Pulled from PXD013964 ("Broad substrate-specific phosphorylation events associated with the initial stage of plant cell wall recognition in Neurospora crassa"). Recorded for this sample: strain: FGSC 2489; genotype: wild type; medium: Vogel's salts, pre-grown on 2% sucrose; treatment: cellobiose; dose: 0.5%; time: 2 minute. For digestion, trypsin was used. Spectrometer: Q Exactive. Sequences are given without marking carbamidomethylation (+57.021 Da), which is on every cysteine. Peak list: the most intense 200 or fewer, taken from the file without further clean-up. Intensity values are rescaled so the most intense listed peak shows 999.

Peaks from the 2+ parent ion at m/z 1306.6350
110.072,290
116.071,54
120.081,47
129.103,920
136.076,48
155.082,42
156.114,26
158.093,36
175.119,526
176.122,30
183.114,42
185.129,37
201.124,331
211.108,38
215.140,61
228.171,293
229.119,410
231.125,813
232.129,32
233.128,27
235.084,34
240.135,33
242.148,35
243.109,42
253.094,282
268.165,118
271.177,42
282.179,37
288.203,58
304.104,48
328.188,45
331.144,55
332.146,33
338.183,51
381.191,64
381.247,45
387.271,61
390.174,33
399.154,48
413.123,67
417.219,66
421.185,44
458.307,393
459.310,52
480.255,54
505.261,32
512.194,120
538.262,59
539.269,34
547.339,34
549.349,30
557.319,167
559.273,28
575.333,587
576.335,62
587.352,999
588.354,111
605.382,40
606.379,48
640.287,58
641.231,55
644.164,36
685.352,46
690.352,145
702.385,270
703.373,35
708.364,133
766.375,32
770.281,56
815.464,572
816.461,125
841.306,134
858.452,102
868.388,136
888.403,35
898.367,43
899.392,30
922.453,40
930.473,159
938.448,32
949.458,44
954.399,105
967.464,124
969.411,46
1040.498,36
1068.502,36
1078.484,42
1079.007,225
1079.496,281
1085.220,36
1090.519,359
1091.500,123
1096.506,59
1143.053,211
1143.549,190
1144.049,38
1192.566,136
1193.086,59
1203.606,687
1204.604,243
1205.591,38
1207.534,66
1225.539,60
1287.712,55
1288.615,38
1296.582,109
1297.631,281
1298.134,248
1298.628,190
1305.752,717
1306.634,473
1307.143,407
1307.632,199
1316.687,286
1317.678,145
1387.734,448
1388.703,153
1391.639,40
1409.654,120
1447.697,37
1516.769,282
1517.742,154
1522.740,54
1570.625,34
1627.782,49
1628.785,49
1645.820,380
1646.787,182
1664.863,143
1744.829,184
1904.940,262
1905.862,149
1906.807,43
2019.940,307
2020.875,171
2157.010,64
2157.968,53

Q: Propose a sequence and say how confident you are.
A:
- EVVKHDCVEEAILCDIDEAVIR - high, 99%

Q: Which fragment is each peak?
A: 110.072 H immonium | 158.093 y1-NH3 | 175.119 y1 | 176.122 y1 iso1 | 185.129 internal-AI | 201.124 a2 | 211.108 b2-H2O | 228.171 internal-VK | 229.119 b2 | 253.094 internal-HD | 271.177 y2-NH3 | 288.203 y2 | 328.188 b3 | 381.191 internal-KHD | 387.271 y3 | 413.123 internal-HDC | 458.307 y4 | 459.310 y4 iso1 | 480.255 internal-VKHD | 512.194 internal-HDCV | 575.333 b5-H2O | 576.335 b5-H2O iso1 | 587.352 y5 | 588.354 y5 iso1 | 640.287 b11-NH3^2+ | 685.352 y6-NH3 | 690.352 b6-H2O | 702.385 y6 | 708.364 b6 | 815.464 y7 | 816.461 y7 iso1 | 868.388 b7 | 930.473 y8 | 949.458 b8-H2O | 967.464 b8 | 1078.484 b9-H2O | 1079.007 y18^2+ | 1090.519 y9 | 1096.506 b9 | 1143.053 y19^2+ | 1143.549 y19^2+ iso1 | 1144.049 y19^2+ iso2 | 1192.566 y20^2+ | 1203.606 y10 | 1204.604 y10 iso1 | 1207.534 b10-H2O | 1225.539 b10 | 1296.582 b11 | 1297.631 p-H2O^2+ | 1298.134 p-H2O^2+ iso1 | 1298.628 p-H2O^2+ iso2 | 1306.634 p^2+ | 1307.143 p^2+ iso1 | 1316.687 y11 | 1387.734 y12 | 1391.639 b12-H2O | 1409.654 b12 | 1516.769 y13 | 1522.740 b13 | 1627.782 y14-H2O | 1628.785 y14-H2O iso1 | 1645.820 y14 | 1904.940 y16 | 2019.940 y17 | 2157.010 y18

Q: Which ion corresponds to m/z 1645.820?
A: m/z: 1645.820 | Ion: y14 | Description: the last 14 residues (EEAILCDIDEAVIR), charge 1+

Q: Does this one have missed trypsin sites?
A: Number missed: 1, directly after K4.

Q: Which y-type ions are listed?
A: y1, y2, y3, y4, y5, y6, y7, y8, y9, y10, y11, y12, y13, y14, y16, y17, y18, y19 and y20.